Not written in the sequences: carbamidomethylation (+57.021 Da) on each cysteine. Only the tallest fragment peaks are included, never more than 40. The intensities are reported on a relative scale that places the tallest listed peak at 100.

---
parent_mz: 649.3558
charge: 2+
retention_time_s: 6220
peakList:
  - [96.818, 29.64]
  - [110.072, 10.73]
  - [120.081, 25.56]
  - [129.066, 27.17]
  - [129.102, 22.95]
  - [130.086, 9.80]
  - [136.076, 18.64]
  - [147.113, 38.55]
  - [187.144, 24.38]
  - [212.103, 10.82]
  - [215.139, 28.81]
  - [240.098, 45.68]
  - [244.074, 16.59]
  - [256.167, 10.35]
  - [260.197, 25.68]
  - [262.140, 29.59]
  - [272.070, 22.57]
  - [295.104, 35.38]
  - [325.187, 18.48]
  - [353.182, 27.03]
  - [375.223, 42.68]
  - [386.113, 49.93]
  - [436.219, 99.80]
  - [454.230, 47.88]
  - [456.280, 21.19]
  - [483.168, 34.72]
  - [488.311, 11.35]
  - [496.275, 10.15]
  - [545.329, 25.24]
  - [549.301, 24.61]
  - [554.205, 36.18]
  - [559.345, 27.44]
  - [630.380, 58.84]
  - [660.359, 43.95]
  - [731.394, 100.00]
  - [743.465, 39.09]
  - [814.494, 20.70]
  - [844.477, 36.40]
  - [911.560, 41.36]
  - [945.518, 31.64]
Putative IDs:
1. [Gln->pyro-Glu]-QQITLADVADIK	almost certain, 99%
Modifications: cyclisation to pyroglutamate on the N-terminus; Formula: C57H96N14O20; Mass error: +3.5 ppm; Explained intensity: 57%; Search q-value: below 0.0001; From protein: Cation efflux system protein CusA (cusA, P38054); Taxon: Escherichia coli; Measured neutral mass: 1296.697 Da; Order not shown by the fragments: Q1-Q2, V8-A9
Assigned peaks:
147.113,y(1)
260.197,y(2)
375.223,y(3)
545.329,y(5)
660.359,y(6)
731.394,y(7)
844.477,y(8)
945.518,y(9)
240.098,b(2)
353.182,b(3)
454.230,b(4)
129.102,y(1)-H2O
130.086,y(1)-NH3
436.219,b(4)-H2O
549.301,b(5)-H2O
212.103,a(2)
325.187,a(3)
187.144,int. IT-CO
215.139,int. IT
456.280,int. QITL

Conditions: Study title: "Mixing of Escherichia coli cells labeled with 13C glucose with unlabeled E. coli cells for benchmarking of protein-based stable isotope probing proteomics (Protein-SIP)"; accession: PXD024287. The sample under study is from Escherichia coli. Sample details: strain: K-12; material: cell pellet; medium: M9 minimal medium with glucose. Protease: trypsin. Precursors were fragmented using HCD; instrument: Q Exactive Plus.